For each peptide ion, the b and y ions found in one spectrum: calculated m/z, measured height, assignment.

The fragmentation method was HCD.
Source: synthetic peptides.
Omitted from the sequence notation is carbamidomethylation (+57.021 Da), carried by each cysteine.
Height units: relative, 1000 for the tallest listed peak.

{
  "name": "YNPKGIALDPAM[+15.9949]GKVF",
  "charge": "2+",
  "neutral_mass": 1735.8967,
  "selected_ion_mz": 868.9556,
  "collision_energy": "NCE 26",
  "mz": [278.114, 393.250, 450.271, 503.261, 560.283, 597.307, 673.367, 730.403, 736.882, 744.404, 765.396, 786.416, 787.424, 857.488, 880.423, 972.515, 993.507, 1064.544, 1069.568, 1140.605, 1177.629, 1234.650, 1287.640, 1459.798],
  "intensity": [171, 29, 86, 29, 57, 57, 257, 1000, 143, 86, 829, 628, 57, 114, 143, 600, 86, 171, 57, 57, 57, 200, 57, 57],
  "ion": ["b2", "y3", "y4", "b4", "b5", "y5", "b6", "y14++", "b14++", "b7", "y7", "b15++", "y15++", "b8", "y8", "b9", "y9", "y10", "b10", "b11", "y11", "y12", "b12", "y14"]
}

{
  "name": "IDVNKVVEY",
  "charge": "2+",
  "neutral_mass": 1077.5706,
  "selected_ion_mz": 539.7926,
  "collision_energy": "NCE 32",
  "mz": [182.081, 229.118, 311.124, 328.187, 335.200, 410.192, 442.230, 509.261, 570.325, 637.356, 669.393, 751.398, 768.461, 850.467, 897.504, 965.494],
  "intensity": [1000, 910, 90, 130, 20, 30, 130, 10, 390, 160, 780, 270, 300, 270, 150, 320],
  "ion": ["y1", "b2", "y2", "b3", "b6++", "y3", "b4", "y4", "b5", "y5", "b6", "y6", "b7", "y7", "b8", "y8"]
}

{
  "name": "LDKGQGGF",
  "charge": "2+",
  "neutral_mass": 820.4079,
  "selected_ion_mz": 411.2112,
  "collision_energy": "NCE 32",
  "mz": [166.086, 223.108, 229.118, 280.129, 414.235, 593.304, 656.336, 708.331],
  "intensity": [1000, 170, 80, 80, 60, 190, 80, 390],
  "ion": ["y1", "y2", "b2", "y3", "b4", "y6", "b7", "y7"]
}

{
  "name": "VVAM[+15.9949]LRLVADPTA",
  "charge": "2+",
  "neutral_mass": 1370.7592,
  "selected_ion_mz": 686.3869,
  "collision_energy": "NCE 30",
  "mz": [191.103, 199.144, 270.181, 288.155, 400.247, 403.182, 417.217, 474.219, 542.813, 587.318, 591.339, 641.863, 686.402, 799.486, 842.473, 898.554, 955.557, 969.591, 1084.618, 1102.593],
  "intensity": [100, 10, 60, 710, 20, 110, 30, 20, 110, 20, 20, 20, 1000, 100, 40, 200, 30, 220, 770, 50],
  "ion": ["y2", "b2", "b3", "y3", "b7++", "y4", "b4", "y5", "b10++", "y11++", "b11++", "b12++", "b6", "b7", "y8", "b8", "y9", "b9", "b10", "y10"]
}

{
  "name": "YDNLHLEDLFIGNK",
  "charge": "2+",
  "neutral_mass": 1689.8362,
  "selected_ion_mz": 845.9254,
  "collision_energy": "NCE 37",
  "mz": [147.113, 261.156, 279.098, 318.177, 393.140, 431.261, 500.722, 506.225, 578.330, 593.317, 643.283, 691.414, 756.367, 806.441, 885.410, 935.483, 1000.437, 1048.567, 1113.521, 1185.626, 1260.589, 1373.674],
  "intensity": [460, 490, 550, 1000, 680, 470, 40, 150, 190, 160, 490, 140, 380, 90, 170, 140, 570, 170, 350, 120, 140, 20],
  "ion": ["y1", "y2", "b2", "y3", "b3", "y4", "b8++", "b4", "y5", "y10++", "b5", "y6", "b6", "y7", "b7", "y8", "b8", "y9", "b9", "y10", "b10", "b11"]
}

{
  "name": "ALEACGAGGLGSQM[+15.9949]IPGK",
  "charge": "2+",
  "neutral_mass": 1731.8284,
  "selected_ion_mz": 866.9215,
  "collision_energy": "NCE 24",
  "mz": [147.113, 185.128, 204.134, 301.187, 314.171, 385.208, 414.271, 545.239, 561.307, 602.260, 673.297, 674.821, 689.365, 710.340, 730.319, 774.861, 776.397, 787.340, 831.403, 833.419, 900.424, 946.503, 957.446, 1003.524, 1044.478, 1060.546, 1131.583, 1172.536, 1188.604, 1319.572, 1348.635, 1419.672, 1432.656, 1548.714],
  "intensity": [20, 80, 40, 1000, 90, 80, 50, 40, 40, 30, 100, 80, 20, 110, 40, 40, 50, 40, 20, 230, 100, 50, 30, 110, 10, 310, 70, 20, 220, 80, 130, 60, 310, 10],
  "ion": ["y1", "b2", "y2", "y3", "b3", "b4", "y4", "b5", "y5", "b6", "b7", "y14++", "y6", "y15++", "b8", "y16++", "y7", "b9", "y17++", "y8", "b10", "y9", "b11", "y10", "b12", "y11", "y12", "b13", "y13", "b14", "y14", "y15", "b15", "y16"]
}

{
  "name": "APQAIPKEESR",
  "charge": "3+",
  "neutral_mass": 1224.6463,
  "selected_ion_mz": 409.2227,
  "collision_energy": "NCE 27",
  "mz": [169.097, 175.119, 262.151, 297.156, 368.193, 373.196, 391.194, 429.738, 465.256, 481.277, 520.236, 529.285, 577.812, 648.331, 745.384, 858.468, 929.505],
  "intensity": [129, 65, 194, 226, 65, 1000, 161, 97, 290, 32, 290, 419, 419, 65, 548, 32, 65],
  "ion": ["b2", "y1", "y2", "b3", "b4", "y6++", "y3", "y7++", "y8++", "b5", "y4", "y9++", "y10++", "y5", "y6", "y7", "y8"]
}

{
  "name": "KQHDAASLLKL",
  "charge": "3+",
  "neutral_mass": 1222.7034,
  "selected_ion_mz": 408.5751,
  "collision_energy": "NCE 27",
  "mz": [132.102, 197.614, 243.686, 255.127, 257.161, 260.197, 287.202, 290.646, 326.164, 369.680, 373.281, 394.220, 426.222, 482.764, 486.365, 509.247, 546.812, 573.397, 580.284, 644.434, 651.321, 715.471, 738.353, 830.498, 851.437, 964.521],
  "intensity": [725, 75, 75, 850, 50, 1000, 100, 1000, 700, 475, 575, 150, 500, 175, 275, 200, 100, 900, 225, 400, 175, 150, 300, 75, 625, 275],
  "ion": ["y1", "b3++", "y4++", "b4++", "b2", "y2", "y5++", "b5++", "b6++", "b7++", "y3", "b3", "b8++", "b9++", "y4", "b4", "b10++", "y5", "b5", "y6", "b6", "y7", "b7", "y8", "b8", "b9"]
}

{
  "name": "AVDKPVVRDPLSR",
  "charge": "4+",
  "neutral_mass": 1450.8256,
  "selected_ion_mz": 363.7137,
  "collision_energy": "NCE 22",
  "mz": [171.113, 262.151, 327.522, 346.873, 372.212, 389.572, 421.746, 427.914, 460.937, 471.280, 472.288, 490.780, 511.287, 519.806, 539.306, 583.854, 641.367],
  "intensity": [70, 70, 30, 70, 20, 110, 90, 810, 690, 50, 120, 40, 20, 1000, 40, 50, 60],
  "ion": ["b2", "y2", "b9+++", "y9+++", "y6++", "y10+++", "y7++", "y11+++", "y12+++", "y8++", "y4", "b9++", "b5", "y9++", "b10++", "y10++", "y11++"]
}

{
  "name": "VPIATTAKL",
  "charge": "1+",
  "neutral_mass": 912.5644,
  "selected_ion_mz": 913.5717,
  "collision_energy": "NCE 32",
  "mz": [197.128, 260.197, 310.213, 331.234, 381.250, 432.282, 482.297, 533.329, 583.345, 604.366, 654.382, 717.451, 782.477, 814.503],
  "intensity": [588, 459, 424, 282, 1000, 506, 553, 682, 365, 706, 670, 82, 741, 565],
  "ion": ["b2", "y2", "b3", "y3", "b4", "y4", "b5", "y5", "b6", "y6", "b7", "y7", "b8", "y8"]
}

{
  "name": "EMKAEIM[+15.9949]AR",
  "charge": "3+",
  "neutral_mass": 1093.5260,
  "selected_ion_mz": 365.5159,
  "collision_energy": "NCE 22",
  "mz": [175.119, 197.099, 246.156, 253.641, 393.191, 417.729, 425.196, 460.222, 483.249, 506.276, 589.265, 635.318, 706.355],
  "intensity": [80, 90, 560, 140, 1000, 150, 20, 20, 50, 120, 40, 20, 40],
  "ion": ["y1", "y3++", "y2", "y4++", "y3", "y7++", "b7++", "b4", "y8++", "y4", "b5", "y5", "y6"]
}

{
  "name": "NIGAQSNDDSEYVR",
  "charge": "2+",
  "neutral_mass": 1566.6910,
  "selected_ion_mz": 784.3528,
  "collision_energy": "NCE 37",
  "mz": [175.119, 228.134, 274.187, 285.156, 356.193, 437.251, 566.293, 571.283, 653.325, 768.352, 883.379, 997.422, 1084.454, 1212.513, 1283.550, 1340.571],
  "intensity": [480, 960, 160, 430, 100, 360, 130, 20, 990, 620, 320, 400, 1000, 280, 230, 970],
  "ion": ["y1", "b2", "y2", "b3", "b4", "y3", "y4", "b6", "y5", "y6", "y7", "y8", "y9", "y10", "y11", "y12"]
}

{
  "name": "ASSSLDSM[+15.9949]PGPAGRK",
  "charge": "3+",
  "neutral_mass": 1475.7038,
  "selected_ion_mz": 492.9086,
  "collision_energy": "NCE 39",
  "mz": [147.113, 159.076, 264.666, 293.177, 341.703, 360.235, 415.221, 431.272, 458.737, 516.251, 528.325, 572.793, 585.347, 616.309, 682.399, 829.435, 916.467, 1031.494],
  "intensity": [20, 160, 60, 20, 160, 50, 20, 40, 30, 50, 300, 20, 170, 10, 1000, 20, 30, 30],
  "ion": ["y1", "b2", "y5++", "y6++", "y7++", "y3", "y8++", "y4", "y9++", "y10++", "y5", "y11++", "y6", "y12++", "y7", "y8", "y9", "y10"]
}

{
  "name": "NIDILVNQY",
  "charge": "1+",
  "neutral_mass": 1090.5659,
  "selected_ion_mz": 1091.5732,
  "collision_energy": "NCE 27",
  "mz": [228.134, 310.140, 343.161, 424.183, 456.245, 523.251, 569.329, 636.335, 668.398, 749.419, 782.441, 910.499],
  "intensity": [240, 100, 610, 170, 1000, 70, 720, 130, 400, 20, 100, 160],
  "ion": ["b2", "y2", "b3", "y3", "b4", "y4", "b5", "y5", "b6", "y6", "b7", "b8"]
}